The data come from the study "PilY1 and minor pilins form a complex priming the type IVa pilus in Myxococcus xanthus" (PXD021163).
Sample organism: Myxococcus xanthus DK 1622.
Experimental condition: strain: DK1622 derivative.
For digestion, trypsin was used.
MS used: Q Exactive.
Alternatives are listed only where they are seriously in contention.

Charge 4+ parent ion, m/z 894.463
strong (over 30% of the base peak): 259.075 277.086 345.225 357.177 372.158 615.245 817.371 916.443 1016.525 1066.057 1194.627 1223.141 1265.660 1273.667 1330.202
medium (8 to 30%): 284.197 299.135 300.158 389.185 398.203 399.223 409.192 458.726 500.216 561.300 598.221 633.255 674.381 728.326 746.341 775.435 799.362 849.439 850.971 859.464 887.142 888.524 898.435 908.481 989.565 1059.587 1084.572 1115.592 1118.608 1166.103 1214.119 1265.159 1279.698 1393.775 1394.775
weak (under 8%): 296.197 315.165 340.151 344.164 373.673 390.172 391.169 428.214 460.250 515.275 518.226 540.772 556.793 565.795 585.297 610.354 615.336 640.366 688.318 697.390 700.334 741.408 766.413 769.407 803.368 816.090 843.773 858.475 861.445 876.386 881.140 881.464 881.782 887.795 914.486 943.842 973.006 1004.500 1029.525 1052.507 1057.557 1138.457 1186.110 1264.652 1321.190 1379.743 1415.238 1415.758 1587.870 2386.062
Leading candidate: EM[Oxidation]LQDIAVLTGGTVVSEDLGHKFETLTLTDLGR
Confidence in the match: almost certain
Modifications: oxidation on M2; Explained intensity: 82%; Bonds covered: 28 of 32; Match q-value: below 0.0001; Source protein: Chaperonin GroEL 1 (groEL1, Q1D3Y5); Protein positions: 287-319; Order taken from the database: E1-M2, G20-H21, L31-R33
Explained peaks:
  345.225 y3
  460.250 y4
  561.300 y5
  674.381 y6
  775.435 y7
  888.524 y8
  989.565 y9
  1118.608 y10
  1265.660 y11
  1393.775 y12
  697.390 y12²⁺
  1587.870 y14
  850.971 y15²⁺
  908.481 y16²⁺
  973.006 y17²⁺
  1016.525 y18²⁺
  1066.057 y19²⁺
  1115.592 y20²⁺
  1166.103 y21²⁺
  1194.627 y22²⁺
  1223.141 y23²⁺
  1273.667 y24²⁺
  849.439 y24³⁺
  1330.202 y25²⁺
  887.142 y25³⁺
  1379.743 y26²⁺
  1415.238 y27²⁺
  943.842 y27³⁺
  277.086 b2
  390.172 b3
  518.226 b4
  633.255 b5
  746.341 b6
  817.371 b7
  916.443 b8
  1029.525 b9
  1057.557 y19-NH3²⁺
  1186.110 y22-NH3²⁺
  1214.119 y23-H2O²⁺
  1264.652 y24-H2O²⁺
  1265.159 y24-NH3²⁺
  1321.190 y25-H2O²⁺
  259.075 b2-H2O
  372.158 b3-H2O
  500.216 b4-H2O
  615.245 b5-H2O
  728.326 b6-H2O
  799.362 b7-H2O
  898.435 b8-H2O
  284.197 internal IAV
  300.158 internal DIA
  315.165 internal GGTV
  357.177 internal LQD
  389.185 internal M[Oxidation]LQ
  399.223 internal DIAV
  428.214 internal QDIA
  1394.775 y12 M+1